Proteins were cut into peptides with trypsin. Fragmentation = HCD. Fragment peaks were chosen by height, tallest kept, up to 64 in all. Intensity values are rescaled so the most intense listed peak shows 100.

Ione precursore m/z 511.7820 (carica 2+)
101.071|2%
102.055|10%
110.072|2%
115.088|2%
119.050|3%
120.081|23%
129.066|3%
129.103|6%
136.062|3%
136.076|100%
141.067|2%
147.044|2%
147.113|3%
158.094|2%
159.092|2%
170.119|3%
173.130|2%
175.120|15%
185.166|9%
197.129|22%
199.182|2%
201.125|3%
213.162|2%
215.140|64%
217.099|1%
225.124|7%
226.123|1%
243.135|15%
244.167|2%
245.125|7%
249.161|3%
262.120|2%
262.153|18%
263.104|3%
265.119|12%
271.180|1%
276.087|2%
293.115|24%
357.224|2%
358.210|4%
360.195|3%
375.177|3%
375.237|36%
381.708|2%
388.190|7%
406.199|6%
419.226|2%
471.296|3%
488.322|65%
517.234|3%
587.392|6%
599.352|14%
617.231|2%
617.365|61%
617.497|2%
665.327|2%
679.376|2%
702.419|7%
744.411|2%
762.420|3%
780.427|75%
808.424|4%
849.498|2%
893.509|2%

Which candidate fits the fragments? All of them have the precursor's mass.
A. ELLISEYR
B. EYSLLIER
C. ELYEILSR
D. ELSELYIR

It's C: ELYEILSR. Per candidate, the matched b and y ions number 4 for A, 3 for B, 9 for C and 4 for D.

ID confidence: 0.99
Peak labels: 102.055 -> a1, 136.076 -> imm Y, 158.094 -> y1-NH3, 173.130 -> internal LS-CO, 175.120 -> y1, 201.125 -> internal LS, 215.140 -> a2, 225.124 -> b2-H2O, 243.135 -> b2, 245.125 -> y2-NH3, 262.153 -> y2, 265.119 -> internal YE-CO, 293.115 -> internal YE, 357.224 -> y3-H2O, 358.210 -> y3-NH3, 375.237 -> y3, 381.708 -> y6-H2O^2+, 388.190 -> b3-H2O, 406.199 -> b3, 471.296 -> y4-NH3, 488.322 -> y4, 517.234 -> b4-H2O, 599.352 -> y5-H2O, 617.365 -> y5, 762.420 -> y6-H2O, 780.427 -> y6, 893.509 -> y7